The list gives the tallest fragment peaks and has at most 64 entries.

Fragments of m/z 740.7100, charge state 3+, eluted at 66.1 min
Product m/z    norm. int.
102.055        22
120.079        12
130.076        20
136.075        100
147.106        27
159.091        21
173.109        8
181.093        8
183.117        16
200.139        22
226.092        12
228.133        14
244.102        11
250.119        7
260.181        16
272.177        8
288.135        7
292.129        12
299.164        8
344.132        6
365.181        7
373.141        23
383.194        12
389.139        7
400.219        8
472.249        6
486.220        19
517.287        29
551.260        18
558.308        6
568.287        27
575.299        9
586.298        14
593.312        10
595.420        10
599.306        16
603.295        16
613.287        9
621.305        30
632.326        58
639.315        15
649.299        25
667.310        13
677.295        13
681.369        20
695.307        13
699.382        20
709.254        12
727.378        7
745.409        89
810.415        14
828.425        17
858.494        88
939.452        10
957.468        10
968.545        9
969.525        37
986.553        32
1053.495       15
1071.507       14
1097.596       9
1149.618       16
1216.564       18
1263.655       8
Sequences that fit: {"QVATWIEENYQLLDEQIK": "secure, 99%"}
PTMs: none; Calculated monoisotopic mass: 2219.1110 Da; Precursor error: -1.3 ppm; Bond coverage: 11 of 17; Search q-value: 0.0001
Peak annotations: 102.055 (immonium E), 136.075 (immonium Y), 159.091 (immonium W), 200.139 (a2), 228.133 (b2), 288.135 (internal-TW), 292.129 (internal-YQ), 383.194 (b4-NH3), 400.219 (b4), 486.220 (internal-IEEN), 568.287 (b5-H2O), 586.298 (b5), 632.326 (y5), 681.369 (b6-H2O), 699.382 (b6), 745.409 (y6), 810.415 (b7-H2O), 828.425 (b7), 858.494 (y7), 939.452 (b8-H2O), 957.468 (b8), 968.545 (y8-H2O), 969.525 (y8-NH3), 986.553 (y8), 1053.495 (b9-H2O), 1071.507 (b9), 1149.618 (y9), 1216.564 (b10-H2O), 1263.655 (y10)

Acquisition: Digestion: trypsin.